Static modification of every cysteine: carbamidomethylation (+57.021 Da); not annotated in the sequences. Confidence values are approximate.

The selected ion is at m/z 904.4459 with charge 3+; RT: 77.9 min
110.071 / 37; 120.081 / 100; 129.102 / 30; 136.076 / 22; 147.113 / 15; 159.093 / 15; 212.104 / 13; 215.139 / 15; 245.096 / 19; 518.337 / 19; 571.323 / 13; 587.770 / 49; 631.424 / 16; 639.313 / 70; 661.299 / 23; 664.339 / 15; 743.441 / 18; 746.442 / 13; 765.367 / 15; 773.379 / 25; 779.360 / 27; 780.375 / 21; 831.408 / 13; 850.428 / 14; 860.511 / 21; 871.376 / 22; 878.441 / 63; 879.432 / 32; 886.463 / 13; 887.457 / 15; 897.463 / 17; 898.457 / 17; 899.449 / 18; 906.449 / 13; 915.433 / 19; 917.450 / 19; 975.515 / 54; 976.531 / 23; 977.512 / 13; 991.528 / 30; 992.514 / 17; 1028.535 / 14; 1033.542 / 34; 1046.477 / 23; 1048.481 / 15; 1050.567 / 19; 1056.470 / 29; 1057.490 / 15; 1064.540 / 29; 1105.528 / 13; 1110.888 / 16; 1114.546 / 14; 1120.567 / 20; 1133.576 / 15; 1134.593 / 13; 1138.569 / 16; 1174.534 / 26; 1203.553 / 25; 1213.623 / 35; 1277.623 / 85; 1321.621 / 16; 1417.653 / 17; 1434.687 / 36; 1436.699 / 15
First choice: QRPVGDDFMQFLPM(+15.99)FLSDNPNVK
Confidence: probable
Lower-ranked matches: nothing close
Modifications: oxidation on M14
Intensity explained: 39%
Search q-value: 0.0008
Measured neutral mass: 2710.316 Da
Stretches of unproven order: Q1-F8, P13-M14, S17-D18, N19-V22
Ion assignments: 147.113 is y1; 571.323 is y5; 773.379 is y7; 886.463 is y8; 1033.542 is y9; 1277.623 is y11; 639.313 is y11²⁺; 915.433 is b8; 1046.477 is b9; 1174.534 is b10; 587.770 is b10²⁺; 661.299 is b11²⁺; 1434.687 is b12; 129.102 is y1-H2O; 1213.623 is y11-CH4SO; 1417.653 is b12-NH3; 120.081 is Imm-F

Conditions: The biological source of the sample is Scophthalmus maximus. Conditions of this sample: material: liver lipid droplets; time: 48 hours post-injection; treatment: PBS injection (control). Digestion protease: trypsin. Recorded with HCD fragmentation (instrument: Q Exactive HF).